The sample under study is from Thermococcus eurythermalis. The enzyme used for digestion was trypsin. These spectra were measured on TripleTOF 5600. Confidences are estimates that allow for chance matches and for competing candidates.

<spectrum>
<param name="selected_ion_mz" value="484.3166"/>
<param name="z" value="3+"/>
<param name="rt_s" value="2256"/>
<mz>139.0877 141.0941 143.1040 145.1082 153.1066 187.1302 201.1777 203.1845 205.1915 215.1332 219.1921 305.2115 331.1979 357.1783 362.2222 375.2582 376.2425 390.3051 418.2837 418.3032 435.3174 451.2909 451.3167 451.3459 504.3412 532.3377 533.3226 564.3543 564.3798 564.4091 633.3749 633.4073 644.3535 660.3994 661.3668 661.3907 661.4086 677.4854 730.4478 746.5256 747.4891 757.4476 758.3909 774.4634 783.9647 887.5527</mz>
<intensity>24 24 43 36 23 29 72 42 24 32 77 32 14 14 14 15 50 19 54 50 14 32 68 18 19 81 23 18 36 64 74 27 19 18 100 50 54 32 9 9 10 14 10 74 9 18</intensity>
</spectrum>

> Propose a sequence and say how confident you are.
(itraq8)-LNELIIK(itraq8) [firm]

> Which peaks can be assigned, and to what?
m/z 305.2115: whole tag
m/z 357.1783: int NEL
m/z 390.3051: a1
m/z 418.3032: b1
m/z 451.3167: y1
m/z 504.3412: a2
m/z 532.3377: b2
m/z 564.4091: y2
m/z 633.3749: a3
m/z 644.3535: b3-NH3
m/z 661.3907: b3
m/z 677.4854: y3
m/z 757.4476: b4-NH3
m/z 774.4634: b4
m/z 887.5527: b5

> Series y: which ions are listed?
y1, y2 and y3.

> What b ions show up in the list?
b1, b2, b3, b4 and b5.

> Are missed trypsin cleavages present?
None.

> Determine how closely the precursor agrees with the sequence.
Calculated m/z: 484.3200; error: -6.9 ppm.